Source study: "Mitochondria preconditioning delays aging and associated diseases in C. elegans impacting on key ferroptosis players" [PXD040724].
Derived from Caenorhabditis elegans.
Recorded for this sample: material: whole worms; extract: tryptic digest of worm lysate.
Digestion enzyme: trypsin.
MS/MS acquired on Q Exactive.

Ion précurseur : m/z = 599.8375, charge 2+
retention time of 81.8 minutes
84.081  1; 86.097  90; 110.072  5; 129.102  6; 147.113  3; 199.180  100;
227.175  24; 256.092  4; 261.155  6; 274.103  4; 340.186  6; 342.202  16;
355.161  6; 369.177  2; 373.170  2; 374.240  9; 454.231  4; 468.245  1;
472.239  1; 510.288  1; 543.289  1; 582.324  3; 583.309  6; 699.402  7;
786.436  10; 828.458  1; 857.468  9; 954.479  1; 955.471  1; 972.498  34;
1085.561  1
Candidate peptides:
1. LIDASVPELNK	0.99
PTMs: none
Share of listed intensity explained: 95%
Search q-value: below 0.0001
Residues whose order the peaks leave open: V6-E8
Peak assignments: a2 (199.180) | imm(L/I) (86.097) | y9 (972.498) | b2 (227.175) | b3 (342.202) | y7 (786.436) | y8 (857.468) | y3 (374.240) | y6 (699.402) | y5-NH3 (583.309) | y2 (261.155) | internal PEL (340.186) | y1-H2O (129.102) | internal DAS-H2O (256.092) | internal PELN (454.231) | internal DAS (274.103) | y5-H2O (582.324) | y1 (147.113) | internal DASV (373.170) | y10^2 (543.289) | imm(K-NH3) (84.081) | y9-NH3 (955.471) | y9-H2O (954.479)